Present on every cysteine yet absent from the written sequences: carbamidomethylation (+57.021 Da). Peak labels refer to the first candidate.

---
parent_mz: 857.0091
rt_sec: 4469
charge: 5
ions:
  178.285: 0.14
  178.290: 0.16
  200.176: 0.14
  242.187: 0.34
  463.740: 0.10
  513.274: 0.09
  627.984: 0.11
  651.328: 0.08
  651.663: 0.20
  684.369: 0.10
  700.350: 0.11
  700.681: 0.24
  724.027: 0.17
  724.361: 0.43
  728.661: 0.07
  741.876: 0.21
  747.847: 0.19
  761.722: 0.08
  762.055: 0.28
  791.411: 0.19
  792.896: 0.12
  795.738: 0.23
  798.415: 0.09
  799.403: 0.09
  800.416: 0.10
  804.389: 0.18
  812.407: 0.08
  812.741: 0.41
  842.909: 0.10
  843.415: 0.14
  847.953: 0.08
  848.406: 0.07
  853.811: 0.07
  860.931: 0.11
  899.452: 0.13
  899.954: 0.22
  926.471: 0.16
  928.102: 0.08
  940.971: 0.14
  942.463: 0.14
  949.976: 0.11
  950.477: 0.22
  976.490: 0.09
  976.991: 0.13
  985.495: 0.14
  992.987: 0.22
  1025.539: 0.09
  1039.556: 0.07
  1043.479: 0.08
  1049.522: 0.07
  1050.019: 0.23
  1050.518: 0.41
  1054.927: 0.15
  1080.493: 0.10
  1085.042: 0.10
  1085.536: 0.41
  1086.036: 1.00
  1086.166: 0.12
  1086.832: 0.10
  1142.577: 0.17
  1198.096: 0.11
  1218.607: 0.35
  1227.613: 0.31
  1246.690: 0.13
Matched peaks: 463.740 b8++, 513.274 b9++, 684.369 b6, 747.847 y12++, 798.415 b7, 804.389 y13++, 860.931 y14++, 926.471 b8, 928.102 y23+++, 942.463 y15++, 992.987 y16++, 1025.539 b9, 1043.479 y26+++, 1049.522 y17++, 1085.042 y18++, 1086.166 y27+++, 1198.096 y20++
Leading candidate: RIEDGINQVQCSVAEYPEAITYLLEQYDRVEAEEAR with an aluminium ion in place of three protons (+23.958 Da); the site is not settled
Conf.: tentative, 40%
Other contenders: none
Observed mass: 4280.009 Da

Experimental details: Taxonomy: Escherichia coli. Experimental condition: fraction: peptide SEC fraction 5. Protein digestion was performed with trypsin. Fragment spectra were generated by HCD and measured on Orbitrap Fusion Lumos.